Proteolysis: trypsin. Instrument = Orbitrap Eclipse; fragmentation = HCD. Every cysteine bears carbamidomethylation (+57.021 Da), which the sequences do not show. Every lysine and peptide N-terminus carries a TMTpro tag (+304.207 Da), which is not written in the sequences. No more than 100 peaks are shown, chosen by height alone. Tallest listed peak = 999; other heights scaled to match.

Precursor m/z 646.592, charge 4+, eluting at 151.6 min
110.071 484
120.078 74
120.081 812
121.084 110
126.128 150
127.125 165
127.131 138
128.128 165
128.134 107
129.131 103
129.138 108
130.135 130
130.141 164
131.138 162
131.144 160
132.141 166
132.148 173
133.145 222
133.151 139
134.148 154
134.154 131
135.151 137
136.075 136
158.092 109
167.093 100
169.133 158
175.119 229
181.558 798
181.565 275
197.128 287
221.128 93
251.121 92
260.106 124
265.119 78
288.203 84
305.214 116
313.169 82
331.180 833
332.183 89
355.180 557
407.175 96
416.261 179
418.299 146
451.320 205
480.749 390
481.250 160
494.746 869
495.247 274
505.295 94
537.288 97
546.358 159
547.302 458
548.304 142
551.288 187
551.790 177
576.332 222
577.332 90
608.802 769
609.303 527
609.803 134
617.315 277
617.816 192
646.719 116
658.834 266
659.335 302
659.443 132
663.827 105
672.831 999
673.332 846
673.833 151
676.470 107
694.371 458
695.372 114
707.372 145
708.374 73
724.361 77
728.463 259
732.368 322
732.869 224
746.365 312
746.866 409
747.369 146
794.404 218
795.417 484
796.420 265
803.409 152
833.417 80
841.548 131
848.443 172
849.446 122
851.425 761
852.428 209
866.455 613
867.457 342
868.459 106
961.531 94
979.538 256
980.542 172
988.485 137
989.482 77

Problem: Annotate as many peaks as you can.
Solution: 175.119 y1 | 288.203 y2 | 416.261 y3 | 547.302 y4 | 694.371 y5 | 795.417 y6 | 866.455 y7 | 979.538 y8 | 505.295 b2 | 576.332 b3 | 707.372 b4 | 794.404 b5 | 851.425 b6 | 988.485 b7 | 494.746 b7(2+) | 551.288 b8(2+) | 608.802 b9(2+) | 672.831 b10(2+) | 746.365 b11(2+) | 158.092 y1-NH3 | 848.443 y7-H2O | 961.531 y8-H2O | 833.417 b6-H2O | 663.827 b10-H2O(2+) | 260.106 internal MQ | 407.175 internal FMQ | 110.071 imm(H) | 120.081 imm(F) | 305.214 tag ion | 126.128 reporter | 127.125 reporter | 127.131 reporter | 128.128 reporter | 128.134 reporter | 129.131 reporter | 129.138 reporter | 130.135 reporter | 130.141 reporter | 131.138 reporter | 131.144 reporter | 132.141 reporter | 132.148 reporter | 133.145 reporter | 133.151 reporter | 134.148 reporter | 134.154 reporter | 135.151 reporter | 121.084 imm(F)+i | 495.247 b7(2+)+i | 548.304 y4+i | 551.790 b8(2+)+i | 577.332 b3+i | 609.303 b9(2+)+i | 609.803 b9(2+)+2i | 673.332 b10(2+)+i | 673.833 b10(2+)+2i | 695.372 y5+i | 708.374 b4+i | 746.866 b11(2+)+i | 747.369 b11(2+)+2i | 796.420 y6+i | 849.446 y7-H2O+i | 852.428 b6+i | 867.457 y7+i | 868.459 y7+2i | 980.542 y8+i | 989.482 b7+i

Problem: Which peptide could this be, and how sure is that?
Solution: AEAMSGHIDQFLIATFMQLR [confident]